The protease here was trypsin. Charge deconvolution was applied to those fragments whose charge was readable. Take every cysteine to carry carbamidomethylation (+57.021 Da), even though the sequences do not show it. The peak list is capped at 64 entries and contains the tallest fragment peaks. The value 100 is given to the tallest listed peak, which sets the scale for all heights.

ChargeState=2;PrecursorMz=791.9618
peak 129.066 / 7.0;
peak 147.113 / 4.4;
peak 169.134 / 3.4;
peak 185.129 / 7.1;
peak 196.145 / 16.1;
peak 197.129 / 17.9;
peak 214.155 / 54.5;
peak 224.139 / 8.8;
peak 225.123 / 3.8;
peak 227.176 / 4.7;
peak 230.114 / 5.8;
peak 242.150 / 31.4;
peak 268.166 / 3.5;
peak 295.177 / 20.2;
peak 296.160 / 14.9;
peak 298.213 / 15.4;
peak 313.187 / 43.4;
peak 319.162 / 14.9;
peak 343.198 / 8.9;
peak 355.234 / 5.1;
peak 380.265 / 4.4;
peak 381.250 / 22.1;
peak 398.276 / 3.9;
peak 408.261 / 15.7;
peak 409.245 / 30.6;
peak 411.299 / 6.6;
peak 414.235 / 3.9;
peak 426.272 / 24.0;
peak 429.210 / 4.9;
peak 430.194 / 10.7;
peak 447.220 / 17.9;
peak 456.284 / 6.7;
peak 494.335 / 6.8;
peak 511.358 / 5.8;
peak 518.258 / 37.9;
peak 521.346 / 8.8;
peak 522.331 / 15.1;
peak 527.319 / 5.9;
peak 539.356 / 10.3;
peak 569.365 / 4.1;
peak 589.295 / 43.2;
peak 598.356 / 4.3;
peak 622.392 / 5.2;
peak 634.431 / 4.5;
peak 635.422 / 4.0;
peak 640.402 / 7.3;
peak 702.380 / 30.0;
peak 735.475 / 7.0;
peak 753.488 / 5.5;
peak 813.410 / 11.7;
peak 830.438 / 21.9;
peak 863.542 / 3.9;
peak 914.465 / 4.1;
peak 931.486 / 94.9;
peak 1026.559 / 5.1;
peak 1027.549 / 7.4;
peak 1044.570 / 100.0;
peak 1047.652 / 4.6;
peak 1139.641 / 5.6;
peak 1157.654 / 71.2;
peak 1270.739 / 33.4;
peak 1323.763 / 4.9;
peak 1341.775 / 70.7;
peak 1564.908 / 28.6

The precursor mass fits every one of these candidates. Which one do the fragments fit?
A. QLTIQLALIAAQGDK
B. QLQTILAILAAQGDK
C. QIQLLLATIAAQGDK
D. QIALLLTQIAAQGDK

QIALLLTQIAAQGDK, option D. Matched b and y ions: 10 for A, 8 for B, 8 for C and 17 for D.

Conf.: 0.99
Fragment assignments:
ion	m/z
y10	1044.570
y9	931.486
y11	1157.654
y13	1341.775
a2	214.155
b3	313.187
y6	589.295
y5	518.258
y12	1270.739
b2	242.150
b4-NH3	409.245
y7	702.380
b4	426.272
y8	830.438
b3-H2O	295.177
y4	447.220
b4-H2O	408.261
int IAL	298.213
b5-NH3	522.331
b3-NH3	296.160
y3	319.162
y8-NH3	813.410
y4-NH3	430.194
b5	539.356
int LTQ	343.198
b5-H2O	521.346
b2-H2O	224.139
y10-NH3	1027.549
int IA	185.129
b7-H2O	735.475
int LLTQ	456.284
int IALL	411.299
int TQ	230.114
a5	511.358
y11-H2O	1139.641
b7	753.488
y10-H2O	1026.559
y13-H2O	1323.763
y4-H2O	429.210
int LL	227.176
b10-H2O	1047.652
b6-H2O	634.431
y1	147.113
y9-NH3	914.465
a4	398.276
b8-H2O	863.542
int TQIA	414.235
b2-NH3	225.123